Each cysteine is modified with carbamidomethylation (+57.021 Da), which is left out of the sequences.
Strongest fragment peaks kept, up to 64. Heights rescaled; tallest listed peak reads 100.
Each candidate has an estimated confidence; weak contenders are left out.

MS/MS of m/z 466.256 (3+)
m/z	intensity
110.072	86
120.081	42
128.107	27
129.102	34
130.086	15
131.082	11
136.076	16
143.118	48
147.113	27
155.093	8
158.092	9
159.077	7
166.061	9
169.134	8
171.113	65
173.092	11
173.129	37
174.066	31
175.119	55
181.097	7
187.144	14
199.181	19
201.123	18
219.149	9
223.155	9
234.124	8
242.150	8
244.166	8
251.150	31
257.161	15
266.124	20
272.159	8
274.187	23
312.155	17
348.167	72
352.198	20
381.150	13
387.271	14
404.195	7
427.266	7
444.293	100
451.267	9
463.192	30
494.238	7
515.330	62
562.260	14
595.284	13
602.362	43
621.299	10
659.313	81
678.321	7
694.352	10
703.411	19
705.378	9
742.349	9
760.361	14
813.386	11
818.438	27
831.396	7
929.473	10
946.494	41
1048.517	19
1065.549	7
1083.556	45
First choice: VTLHQDTSAGLVR 0.99
Monoisotopic mass: 1395.7470 Da
Backbone bonds with an ion: 11 of 12
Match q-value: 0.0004
Observed mass: 1395.746 Da
Order not shown by the fragments: V1-T2
Fragment annotation:
110.072	86	imm(H)
120.081	42	unassigned
128.107	27	unassigned
129.102	34	unassigned
130.086	15	unassigned
131.082	11	int. SA-CO
136.076	16	unassigned
143.118	48	int. GL-CO
147.113	27	unassigned
155.093	8	unassigned
158.092	9	y1-NH3
159.077	7	int. SA
166.061	9	unassigned
169.134	8	unassigned
171.113	65	int. GL
173.092	11	unassigned
173.129	37	a2
174.066	31	unassigned
175.119	55	y1
181.097	7	unassigned
187.144	14	unassigned
199.181	19	unassigned
201.123	18	b2
219.149	9	unassigned
223.155	9	int. LH-CO
234.124	8	unassigned
242.150	8	int. AGL
244.166	8	unassigned
251.150	31	int. LH
257.161	15	y2-NH3
266.124	20	int. HQ
272.159	8	unassigned
274.187	23	y2
312.155	17	unassigned
348.167	72	unassigned
352.198	20	int. TLH
381.150	13	int. HQD
387.271	14	y3
404.195	7	unassigned
427.266	7	y4-NH3
444.293	100	y4
451.267	9	b4
463.192	30	unassigned
494.238	7	int. LHQD
515.330	62	y5
562.260	14	unassigned
595.284	13	unassigned
602.362	43	y6
621.299	10	unassigned
659.313	81	unassigned
678.321	7	unassigned
694.352	10	b6
703.411	19	y7
705.378	9	unassigned
742.349	9	unassigned
760.361	14	unassigned
813.386	11	unassigned
818.438	27	y8
831.396	7	unassigned
929.473	10	y9-NH3
946.494	41	y9
1048.517	19	unassigned
1065.549	7	y10-H2O
1083.556	45	y10

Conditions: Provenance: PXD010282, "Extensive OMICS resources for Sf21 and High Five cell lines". Species in the dataset: Spodoptera frugiperda and Trichoplusia ni. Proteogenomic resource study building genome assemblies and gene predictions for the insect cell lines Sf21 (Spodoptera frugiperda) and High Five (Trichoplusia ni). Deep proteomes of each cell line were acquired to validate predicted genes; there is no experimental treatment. Sample details: strain: Sf21; material: cells; extract: tryptic peptides, high pH reversed-phase prefractionated; method: MaxQuant Andromeda peak list, HCD FTMS. Enzyme used for proteolysis: trypsin. These are deconvoluted peaks, so an ion of higher charge, the precursor included, can appear at its 1+ m/z.